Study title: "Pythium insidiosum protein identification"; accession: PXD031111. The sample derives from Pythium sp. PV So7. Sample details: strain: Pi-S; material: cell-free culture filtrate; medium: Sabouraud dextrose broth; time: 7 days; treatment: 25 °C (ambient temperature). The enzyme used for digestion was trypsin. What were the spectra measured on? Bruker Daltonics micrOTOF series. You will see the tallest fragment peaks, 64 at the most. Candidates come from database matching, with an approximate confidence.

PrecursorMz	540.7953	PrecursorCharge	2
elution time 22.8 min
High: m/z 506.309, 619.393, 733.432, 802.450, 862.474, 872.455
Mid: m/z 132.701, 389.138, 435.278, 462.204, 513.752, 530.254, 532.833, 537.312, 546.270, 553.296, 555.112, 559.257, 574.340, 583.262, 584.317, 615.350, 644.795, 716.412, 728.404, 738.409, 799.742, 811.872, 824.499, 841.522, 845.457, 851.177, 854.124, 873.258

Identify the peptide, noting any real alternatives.
1. AFENLAFIR, 99%

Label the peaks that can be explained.
435.278 y3, 462.204 b4, 506.309 y4, 619.393 y5, 716.412 y6-17, 733.432 y6, 845.457 y7-17, 862.474 y7

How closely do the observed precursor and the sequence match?
Calc. m/z 540.7955, error -0.3 ppm.

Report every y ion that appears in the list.
y3, y4, y5, y6 and y7.

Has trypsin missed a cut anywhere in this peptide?
No missed sites.

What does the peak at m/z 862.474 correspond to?
m/z 862.474 is labelled y7, which refers to the last 7 residues (ENLAFIR), charge 1+.